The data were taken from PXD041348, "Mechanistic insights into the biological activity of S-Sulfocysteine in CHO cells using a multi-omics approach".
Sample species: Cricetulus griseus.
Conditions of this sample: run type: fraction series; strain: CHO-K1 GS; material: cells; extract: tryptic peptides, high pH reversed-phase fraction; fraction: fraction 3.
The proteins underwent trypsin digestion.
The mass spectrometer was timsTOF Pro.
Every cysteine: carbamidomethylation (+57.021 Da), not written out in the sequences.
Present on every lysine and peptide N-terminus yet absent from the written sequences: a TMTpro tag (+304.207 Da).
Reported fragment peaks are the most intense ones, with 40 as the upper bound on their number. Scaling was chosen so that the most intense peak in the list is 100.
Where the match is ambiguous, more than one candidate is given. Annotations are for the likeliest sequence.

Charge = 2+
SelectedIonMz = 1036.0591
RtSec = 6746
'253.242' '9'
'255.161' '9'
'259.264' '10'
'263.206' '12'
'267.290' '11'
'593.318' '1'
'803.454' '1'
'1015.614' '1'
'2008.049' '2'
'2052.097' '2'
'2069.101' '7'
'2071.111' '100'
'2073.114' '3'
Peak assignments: b3 = 593.318, b5 = 803.454, b7 = 1015.614, precursor = 2071.111
Top hit: SSNPIIVSCGWDK
Certainty: 0.85
Modifications: only the fixed ones
Calculated mass: 2070.1065 Da
Precursor error: -1.4 ppm
Share of listed intensity explained: 61%
Backbone bonds with an ion: 3 of 12
Termini: one end was not made by the enzyme